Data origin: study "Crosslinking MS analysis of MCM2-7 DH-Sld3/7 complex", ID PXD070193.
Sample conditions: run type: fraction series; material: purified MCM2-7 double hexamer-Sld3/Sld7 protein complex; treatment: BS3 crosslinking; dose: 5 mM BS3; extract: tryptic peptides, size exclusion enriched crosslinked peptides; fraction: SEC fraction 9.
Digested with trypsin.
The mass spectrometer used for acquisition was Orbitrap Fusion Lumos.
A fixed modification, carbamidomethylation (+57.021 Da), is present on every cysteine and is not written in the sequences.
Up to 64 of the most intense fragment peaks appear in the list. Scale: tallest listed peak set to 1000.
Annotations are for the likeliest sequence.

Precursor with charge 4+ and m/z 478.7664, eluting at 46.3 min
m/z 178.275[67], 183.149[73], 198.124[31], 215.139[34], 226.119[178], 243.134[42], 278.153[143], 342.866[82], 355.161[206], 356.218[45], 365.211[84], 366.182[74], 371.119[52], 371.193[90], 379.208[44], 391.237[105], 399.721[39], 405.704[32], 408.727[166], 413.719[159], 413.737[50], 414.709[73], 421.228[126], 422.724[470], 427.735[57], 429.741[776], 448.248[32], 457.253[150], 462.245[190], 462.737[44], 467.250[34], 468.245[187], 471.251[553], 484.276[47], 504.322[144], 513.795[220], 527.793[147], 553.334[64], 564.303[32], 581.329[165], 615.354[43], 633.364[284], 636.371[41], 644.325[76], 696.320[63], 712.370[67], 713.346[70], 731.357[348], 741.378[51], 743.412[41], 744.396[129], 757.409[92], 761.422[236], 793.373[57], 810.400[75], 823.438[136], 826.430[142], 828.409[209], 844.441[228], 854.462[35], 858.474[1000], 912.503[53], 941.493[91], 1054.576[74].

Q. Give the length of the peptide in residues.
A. It has 16 residues.

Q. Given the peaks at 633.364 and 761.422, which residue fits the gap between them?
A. The gap equals 128.058 and corresponds to glutamine (Q), which has a residue mass of 128.059.

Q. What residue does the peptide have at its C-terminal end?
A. Lysine (K)

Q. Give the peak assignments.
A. {"y2 +MK": 278.153, "y3 +L": 391.237, "y4 +L": 504.322, "y5 +E": 633.364, "y6 +Q": 761.422, "y7 +P": 858.474, "y7++": 429.741, "b5": 644.325, "b6 +I": 757.409, "b6++": 379.208, "b7 +S": 844.441, "b7++": 422.724, "b8 +P": 941.493, "b8++": 471.251, "b9 +I": 1054.576, "b9++": 527.793, "y5-H2O": 615.354, "y6-H2O": 743.412, "y6-NH3": 744.396, "y7-NH3++": 421.228, "b7-H2O": 826.430, "b7-H2O++": 413.719, "b8-H2O++": 462.245, "b8-NH3++": 462.737, "PQ-CO internal": 198.124, "EI-CO internal": 215.139, "PQ internal": 226.119, "EI internal": 243.134, "PQE internal": 355.161, "ELL internal": 356.218, "QEL internal": 371.193, "IPQE internal": 468.245, "QELL internal": 484.276, "PQELL internal": 581.329, "PQELLM internal": 712.370}

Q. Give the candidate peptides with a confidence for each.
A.
1. KKEEEISPIPQELLMK: 0.99

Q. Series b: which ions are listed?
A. b5, b6, b7, b8 and b9.

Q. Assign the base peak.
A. m/z 858.474 = y7; the last 7 residues (PQELLMK), charge 1+.

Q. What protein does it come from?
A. DNA replication licensing factor MCM2 (MCM2, P29469), residues 750 to 765.

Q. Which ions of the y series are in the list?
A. y2, y3, y4, y5, y6 and y7.